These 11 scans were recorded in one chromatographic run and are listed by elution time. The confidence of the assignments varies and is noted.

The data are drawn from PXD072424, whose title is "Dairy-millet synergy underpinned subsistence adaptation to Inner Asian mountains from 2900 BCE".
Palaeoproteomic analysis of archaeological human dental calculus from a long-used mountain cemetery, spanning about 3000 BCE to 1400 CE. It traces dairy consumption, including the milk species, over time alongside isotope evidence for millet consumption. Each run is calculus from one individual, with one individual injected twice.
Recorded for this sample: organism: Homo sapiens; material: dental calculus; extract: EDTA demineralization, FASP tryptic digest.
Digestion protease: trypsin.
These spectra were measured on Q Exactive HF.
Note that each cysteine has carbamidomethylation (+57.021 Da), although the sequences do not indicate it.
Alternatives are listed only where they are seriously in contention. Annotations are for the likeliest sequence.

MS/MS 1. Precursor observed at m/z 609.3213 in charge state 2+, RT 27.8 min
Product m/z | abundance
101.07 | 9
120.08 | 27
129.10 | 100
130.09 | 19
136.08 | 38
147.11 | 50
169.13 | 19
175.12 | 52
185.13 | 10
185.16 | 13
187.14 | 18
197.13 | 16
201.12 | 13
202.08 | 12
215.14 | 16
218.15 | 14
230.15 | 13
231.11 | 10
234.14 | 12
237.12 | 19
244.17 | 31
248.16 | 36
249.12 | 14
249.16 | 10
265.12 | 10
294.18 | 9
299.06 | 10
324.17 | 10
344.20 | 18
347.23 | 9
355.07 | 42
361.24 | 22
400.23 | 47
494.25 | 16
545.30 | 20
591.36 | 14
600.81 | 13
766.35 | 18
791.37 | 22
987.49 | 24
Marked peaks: 175.12 y1 | 400.23 y4 | 791.37 y7 | 987.49 y9 | 494.25 y9 2+ | 230.15 b2 | 249.12 y5-H2O 2+ | 344.20 PVF internal | 120.08 imm. F
Peptide: KTPVFEDPAGR at M+1
Certainty: 70%

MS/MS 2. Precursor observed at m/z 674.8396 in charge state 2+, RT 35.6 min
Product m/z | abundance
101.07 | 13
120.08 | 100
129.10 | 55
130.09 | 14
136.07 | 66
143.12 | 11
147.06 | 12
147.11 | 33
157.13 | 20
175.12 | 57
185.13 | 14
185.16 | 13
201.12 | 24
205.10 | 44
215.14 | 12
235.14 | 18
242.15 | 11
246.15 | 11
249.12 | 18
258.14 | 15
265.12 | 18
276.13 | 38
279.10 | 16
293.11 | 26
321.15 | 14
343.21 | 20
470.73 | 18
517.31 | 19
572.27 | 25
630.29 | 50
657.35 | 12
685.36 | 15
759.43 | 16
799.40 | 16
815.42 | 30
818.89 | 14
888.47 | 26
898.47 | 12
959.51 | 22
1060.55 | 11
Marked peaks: 175.12 y1 | 517.31 y5 | 759.43 y7 | 888.47 y8 | 959.51 y9 | 1060.55 y10
Peptide: GSGSTAEEIATAVR
Certainty: 90%
Precursor mass error: +1.2 ppm
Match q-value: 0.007

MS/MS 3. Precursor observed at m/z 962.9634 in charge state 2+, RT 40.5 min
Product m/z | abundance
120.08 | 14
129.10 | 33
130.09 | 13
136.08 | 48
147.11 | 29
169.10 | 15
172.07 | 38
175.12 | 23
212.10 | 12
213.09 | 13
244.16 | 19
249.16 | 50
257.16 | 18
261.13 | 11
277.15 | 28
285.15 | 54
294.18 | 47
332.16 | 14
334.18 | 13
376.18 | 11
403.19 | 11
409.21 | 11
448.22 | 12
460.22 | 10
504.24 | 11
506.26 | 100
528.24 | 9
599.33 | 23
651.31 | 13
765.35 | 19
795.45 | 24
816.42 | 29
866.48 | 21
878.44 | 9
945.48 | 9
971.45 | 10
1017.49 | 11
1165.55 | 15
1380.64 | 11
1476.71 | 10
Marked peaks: 147.11 y1 | 294.18 y2 | 409.21 y3 | 506.26 y4 | 816.42 y7 | 1017.49 y9 | 1476.71 y13 | 277.15 b2 | 334.18 b3 | 448.22 b4 | 129.10 y1-H2O | 130.09 y1-NH3 | 528.24 b5-NH3 | 249.16 a2 | 169.10 PA internal | 172.07 GN internal | 212.10 NP internal | 213.09 PD internal | 285.15 LGN internal | 332.16 PAY internal | 460.22 PAYQ internal | 120.08 imm. F | 136.08 imm. Y
Peptide: YLGNPAYQSNPNVPDFK at M+1
Certainty: 85%
Alternatives: YLGNPAYQ[+0.9840]SNPNVPDFK - 10%
Deamidation and a 13C precursor both add about 1 Da.
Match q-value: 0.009

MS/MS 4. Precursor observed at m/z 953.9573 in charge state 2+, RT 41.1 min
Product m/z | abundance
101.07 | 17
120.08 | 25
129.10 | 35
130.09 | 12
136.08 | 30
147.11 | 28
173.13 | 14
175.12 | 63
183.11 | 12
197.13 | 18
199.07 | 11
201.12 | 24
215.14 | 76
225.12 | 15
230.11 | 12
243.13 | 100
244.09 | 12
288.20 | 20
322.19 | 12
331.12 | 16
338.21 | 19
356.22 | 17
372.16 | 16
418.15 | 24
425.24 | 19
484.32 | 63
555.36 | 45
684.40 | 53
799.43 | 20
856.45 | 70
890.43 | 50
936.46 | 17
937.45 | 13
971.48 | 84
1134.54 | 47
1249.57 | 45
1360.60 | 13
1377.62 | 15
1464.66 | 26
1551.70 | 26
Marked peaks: 175.12 y1 | 288.20 y2 | 484.32 y4 | 555.36 y5 | 1249.57 y11 | 1377.62 y12 | 1464.66 y13 | 1551.70 y14 | 243.13 b2 | 356.22 b3 | 1360.60 y12-NH3 | 225.12 b2-H2O | 338.21 b3-H2O | 425.24 b4-H2O | 215.14 a2 | 173.13 LS-CO internal | 183.11 LS-H2O internal | 197.13 PV internal | 201.12 LS internal | 101.07 imm. Q | 136.08 imm. Y
Peptide: ELLSSQEYDGDN[+0.9840]APVIR
Certainty: 95%
Precursor mass error: +2.3 ppm
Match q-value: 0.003

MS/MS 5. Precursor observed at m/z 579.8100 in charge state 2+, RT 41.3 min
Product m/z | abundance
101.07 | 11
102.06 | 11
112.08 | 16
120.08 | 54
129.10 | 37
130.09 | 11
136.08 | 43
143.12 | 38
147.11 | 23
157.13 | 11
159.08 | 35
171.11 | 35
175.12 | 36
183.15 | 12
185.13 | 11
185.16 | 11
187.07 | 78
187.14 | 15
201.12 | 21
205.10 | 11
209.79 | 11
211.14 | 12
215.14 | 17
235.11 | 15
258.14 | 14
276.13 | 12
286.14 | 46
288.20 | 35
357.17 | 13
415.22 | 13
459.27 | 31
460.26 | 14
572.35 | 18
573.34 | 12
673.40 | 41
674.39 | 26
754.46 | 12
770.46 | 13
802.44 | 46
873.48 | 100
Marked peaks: 175.12 y1 | 288.20 y2 | 459.27 y4 | 572.35 y5 | 673.40 y6 | 802.44 y7 | 873.48 y8 | 187.07 b2 | 286.14 b3 | 357.17 b4 | 159.08 a2 | 258.14 a3 | 143.12 AV-CO internal | 171.11 AV internal | 187.14 TI-CO internal | 215.14 TI internal
Peptide: DAVAQ[+0.9840]TIGNLR
Certainty: 95%
Precursor mass error: +1.2 ppm
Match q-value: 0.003

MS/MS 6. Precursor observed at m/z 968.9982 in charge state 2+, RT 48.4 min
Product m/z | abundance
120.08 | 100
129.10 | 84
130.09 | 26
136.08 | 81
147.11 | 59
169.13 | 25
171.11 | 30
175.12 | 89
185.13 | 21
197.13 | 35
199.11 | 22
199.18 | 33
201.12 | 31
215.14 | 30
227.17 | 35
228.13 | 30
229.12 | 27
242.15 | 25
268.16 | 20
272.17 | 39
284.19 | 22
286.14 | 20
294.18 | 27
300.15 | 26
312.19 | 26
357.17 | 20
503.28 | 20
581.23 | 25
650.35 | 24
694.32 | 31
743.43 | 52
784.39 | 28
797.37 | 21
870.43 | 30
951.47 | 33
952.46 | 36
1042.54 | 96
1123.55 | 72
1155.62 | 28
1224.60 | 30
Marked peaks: 175.12 y1 | 272.17 y2 | 784.39 y7 | 1123.55 y10 | 1224.60 y11 | 227.17 b2 | 199.18 a2 | 300.15 LDA internal
Peptide: ILLDAWTPQNPNSDVPR at M+1
Certainty: 85%

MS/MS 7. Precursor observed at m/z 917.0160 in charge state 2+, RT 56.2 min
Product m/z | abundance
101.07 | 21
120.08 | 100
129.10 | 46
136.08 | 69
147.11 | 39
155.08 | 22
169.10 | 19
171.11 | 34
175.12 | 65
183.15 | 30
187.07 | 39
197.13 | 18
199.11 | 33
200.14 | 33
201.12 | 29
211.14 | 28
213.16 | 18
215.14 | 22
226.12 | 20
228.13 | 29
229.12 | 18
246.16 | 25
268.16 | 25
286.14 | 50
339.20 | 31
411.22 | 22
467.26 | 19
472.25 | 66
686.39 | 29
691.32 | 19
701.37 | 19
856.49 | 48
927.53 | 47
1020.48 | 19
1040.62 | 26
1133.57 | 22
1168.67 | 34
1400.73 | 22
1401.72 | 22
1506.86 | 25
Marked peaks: 175.12 y1 | 246.16 y2 | 472.25 y4 | 686.39 y6 | 856.49 y8 | 927.53 y9 | 1040.62 y10 | 1168.67 y11 | 1506.86 y14 | 226.12 b3 | 101.07 a2 | 339.20 PLQ internal | 411.22 IPEA internal | 467.26 PLQQ internal
Peptide: GAPTPLQQLAGITIPEAR
Certainty: 99%
Precursor mass error: +1.0 ppm
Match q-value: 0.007

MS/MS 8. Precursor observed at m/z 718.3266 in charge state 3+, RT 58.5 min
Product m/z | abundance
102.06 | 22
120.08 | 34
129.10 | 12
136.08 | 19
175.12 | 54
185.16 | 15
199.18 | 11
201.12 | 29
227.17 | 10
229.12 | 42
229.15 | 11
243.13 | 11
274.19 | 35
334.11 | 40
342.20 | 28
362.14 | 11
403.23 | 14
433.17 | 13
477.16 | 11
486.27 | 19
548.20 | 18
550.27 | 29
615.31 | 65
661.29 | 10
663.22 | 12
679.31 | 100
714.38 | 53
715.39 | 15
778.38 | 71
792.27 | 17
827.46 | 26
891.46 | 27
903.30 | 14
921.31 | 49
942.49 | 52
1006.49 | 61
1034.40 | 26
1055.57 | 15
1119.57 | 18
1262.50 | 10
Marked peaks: none
Peptide: no peptide assigned

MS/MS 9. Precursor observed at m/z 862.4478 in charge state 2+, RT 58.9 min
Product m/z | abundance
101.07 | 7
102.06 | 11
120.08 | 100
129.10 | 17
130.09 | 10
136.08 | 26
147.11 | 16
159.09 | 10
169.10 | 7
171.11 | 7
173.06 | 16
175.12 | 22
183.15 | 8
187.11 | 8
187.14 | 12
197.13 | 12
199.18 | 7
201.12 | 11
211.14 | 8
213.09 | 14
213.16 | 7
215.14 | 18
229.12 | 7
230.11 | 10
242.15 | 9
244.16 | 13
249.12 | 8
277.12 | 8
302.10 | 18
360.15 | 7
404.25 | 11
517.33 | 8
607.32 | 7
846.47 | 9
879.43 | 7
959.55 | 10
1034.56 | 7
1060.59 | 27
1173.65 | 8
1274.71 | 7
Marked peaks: 147.11 y1 | 404.25 y4 | 517.33 y5 | 959.55 y9 | 1060.59 y10 | 1274.71 y12 | 173.06 b2 | 302.10 b3 | 129.10 y1-H2O | 130.09 y1-NH3 | 171.11 LG internal | 187.14 TI-CO internal | 197.13 TI-H2O internal | 201.12 TV internal | 213.16 VL internal | 215.14 TI internal | 229.12 VE internal | 249.12 FT internal | 277.12 EF internal | 102.06 imm. E | 120.08 imm. F
Peptide: GDEFTITVEDVLGTVK at M+1
Certainty: 99%
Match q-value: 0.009

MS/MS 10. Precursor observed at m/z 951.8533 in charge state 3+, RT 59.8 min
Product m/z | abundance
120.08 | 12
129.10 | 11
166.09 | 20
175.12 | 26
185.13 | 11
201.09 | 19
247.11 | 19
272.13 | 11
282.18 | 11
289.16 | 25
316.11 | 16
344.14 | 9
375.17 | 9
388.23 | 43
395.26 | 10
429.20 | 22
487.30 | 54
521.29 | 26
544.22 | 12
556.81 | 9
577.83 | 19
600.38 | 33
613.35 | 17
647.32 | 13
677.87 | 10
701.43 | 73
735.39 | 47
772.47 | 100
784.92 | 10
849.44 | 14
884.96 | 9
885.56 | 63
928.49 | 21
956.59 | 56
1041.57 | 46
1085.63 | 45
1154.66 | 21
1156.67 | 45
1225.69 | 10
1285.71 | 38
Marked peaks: 175.12 y1 | 289.16 y2 | 388.23 y3 | 487.30 y4 | 600.38 y5 | 701.43 y6 | 772.47 y7 | 885.56 y8 | 956.59 y9 | 1085.63 y10 | 1156.67 y11 | 1285.71 y12 | 272.13 y2-NH3 | 185.13 AL internal | 201.09 AE internal | 316.11 AED internal | 344.14 EDV internal | 429.20 VEAE internal
Peptide: VMQ[+0.9840]SGKPLVIVAEDVEAEALATLVVNR at M+1
Certainty: 50%
Alternatives: VMQSGKPLVIVAEDVEAEALATLVVNR at M+2 - 40%
Deamidation and a 13C precursor both add about 1 Da.

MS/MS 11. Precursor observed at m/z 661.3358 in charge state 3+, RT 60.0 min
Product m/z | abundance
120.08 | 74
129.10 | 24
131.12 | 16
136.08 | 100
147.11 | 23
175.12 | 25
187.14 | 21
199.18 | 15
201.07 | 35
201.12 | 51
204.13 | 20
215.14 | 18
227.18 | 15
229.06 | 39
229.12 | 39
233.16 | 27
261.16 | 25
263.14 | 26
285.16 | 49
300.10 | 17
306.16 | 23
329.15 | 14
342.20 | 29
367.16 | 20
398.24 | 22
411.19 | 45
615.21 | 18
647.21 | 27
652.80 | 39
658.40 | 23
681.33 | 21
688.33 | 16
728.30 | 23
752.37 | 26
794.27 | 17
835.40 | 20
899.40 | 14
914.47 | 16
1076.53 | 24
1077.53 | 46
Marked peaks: 175.12 y1 | 681.33 y6 | 752.37 y7 | 899.40 y8 | 229.12 b2 | 342.20 b3 | 835.40 y8-CH4SO | 1077.53 y10-CH4SO | 201.12 a2 | 120.08 imm. F
Peptide: DILLTIGN[+0.9840]EIM[+15.9949]ASANSFR
Certainty: 75%
Alternatives: DILLTIGNEIM[+15.9949]ASANSFR at M+1 - 5%
Deamidation and a 13C precursor both add about 1 Da.